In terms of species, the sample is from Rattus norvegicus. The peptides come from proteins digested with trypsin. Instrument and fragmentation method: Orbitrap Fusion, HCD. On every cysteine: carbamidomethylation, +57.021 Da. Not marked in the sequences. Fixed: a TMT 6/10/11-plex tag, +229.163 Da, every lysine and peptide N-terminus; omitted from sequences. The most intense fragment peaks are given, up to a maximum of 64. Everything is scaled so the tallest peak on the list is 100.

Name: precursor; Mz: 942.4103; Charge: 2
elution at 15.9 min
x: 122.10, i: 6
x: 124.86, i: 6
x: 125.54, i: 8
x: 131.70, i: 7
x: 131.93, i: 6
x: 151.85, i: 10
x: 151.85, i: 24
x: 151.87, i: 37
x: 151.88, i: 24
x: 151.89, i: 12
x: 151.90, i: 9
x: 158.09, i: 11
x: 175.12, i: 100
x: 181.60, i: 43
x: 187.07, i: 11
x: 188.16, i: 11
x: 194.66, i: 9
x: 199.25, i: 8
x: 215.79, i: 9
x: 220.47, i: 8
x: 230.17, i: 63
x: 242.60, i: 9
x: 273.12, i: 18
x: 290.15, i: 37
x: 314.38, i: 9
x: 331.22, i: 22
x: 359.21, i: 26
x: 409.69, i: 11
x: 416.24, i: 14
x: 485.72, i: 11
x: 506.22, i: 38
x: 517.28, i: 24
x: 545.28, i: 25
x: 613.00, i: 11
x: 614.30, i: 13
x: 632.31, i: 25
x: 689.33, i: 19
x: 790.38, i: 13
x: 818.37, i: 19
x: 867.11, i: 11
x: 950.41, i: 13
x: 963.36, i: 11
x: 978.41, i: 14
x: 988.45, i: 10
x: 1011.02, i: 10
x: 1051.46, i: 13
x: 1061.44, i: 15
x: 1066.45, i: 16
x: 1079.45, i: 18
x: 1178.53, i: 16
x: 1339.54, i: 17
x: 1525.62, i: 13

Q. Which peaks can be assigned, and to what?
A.
- 175.12: y1 +R
- 290.15: y2 +D
- 506.22: y4 +SE
- 1066.45: y9
- 1339.54: y12 +SGE
- 359.21: b1 +E
- 416.24: b2 +G
- 545.28: b3 +E
- 632.31: b4 +S
- 689.33: b5 +G
- 818.37: b6 +E
- 978.41: b7 +C
- 1079.45: b8 +T
- 1178.53: b9 +V
- 158.09: y1-NH3
- 273.12: y2-NH3
- 614.30: b4-H2O
- 1061.44: b8-H2O
- 331.22: a1
- 517.28: a3
- 790.38: a6
- 950.41: a7
- 1051.46: a8
- 187.07: int GE
- 230.17: whole tag

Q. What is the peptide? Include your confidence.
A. EGESGECTVAESEDR [very high, 99%]